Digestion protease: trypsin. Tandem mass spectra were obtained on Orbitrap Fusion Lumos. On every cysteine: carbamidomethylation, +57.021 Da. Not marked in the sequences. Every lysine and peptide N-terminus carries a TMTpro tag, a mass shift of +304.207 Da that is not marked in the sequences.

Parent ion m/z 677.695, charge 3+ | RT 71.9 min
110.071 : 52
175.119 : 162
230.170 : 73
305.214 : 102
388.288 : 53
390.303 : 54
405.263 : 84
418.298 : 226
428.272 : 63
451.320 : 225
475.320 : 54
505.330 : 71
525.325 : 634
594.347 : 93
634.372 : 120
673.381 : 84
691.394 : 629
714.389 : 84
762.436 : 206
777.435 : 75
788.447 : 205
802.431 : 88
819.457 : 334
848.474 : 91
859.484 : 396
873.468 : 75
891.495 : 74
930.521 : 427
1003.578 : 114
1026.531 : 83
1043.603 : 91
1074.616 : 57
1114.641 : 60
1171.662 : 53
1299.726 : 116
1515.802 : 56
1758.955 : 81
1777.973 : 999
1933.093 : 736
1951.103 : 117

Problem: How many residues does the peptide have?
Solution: 17 residues long.

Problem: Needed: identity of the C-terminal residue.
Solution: Arginine (R)

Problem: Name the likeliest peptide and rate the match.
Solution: LSEGPAALAGPAS[Phospho]PPRR, probability 99%

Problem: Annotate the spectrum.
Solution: 175.119 = y1, 305.214 = tag ion, 390.303 = a1, 418.298 = b1, 428.272 = y3, 505.330 = b2, 525.325 = y4, 594.347 = y5-H3PO4, 634.372 = b3, 673.381 = b4-H2O, 691.394 = b4, 762.436 = y7-H3PO4, 788.447 = b5, 819.457 = y8-H3PO4, 859.484 = b6, 930.521 = b7, 1003.578 = y10-H3PO4, 1043.603 = b8, 1074.616 = y11-H3PO4, 1114.641 = b9, 1171.662 = b10, 1299.726 = y14-H3PO4, 1515.802 = y16-H3PO4

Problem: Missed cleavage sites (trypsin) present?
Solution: 1 altogether: after R16.

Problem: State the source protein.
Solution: AP-4 complex accessory subunit RUSC2 (Rusc2, Q80U22), residues 522 to 538.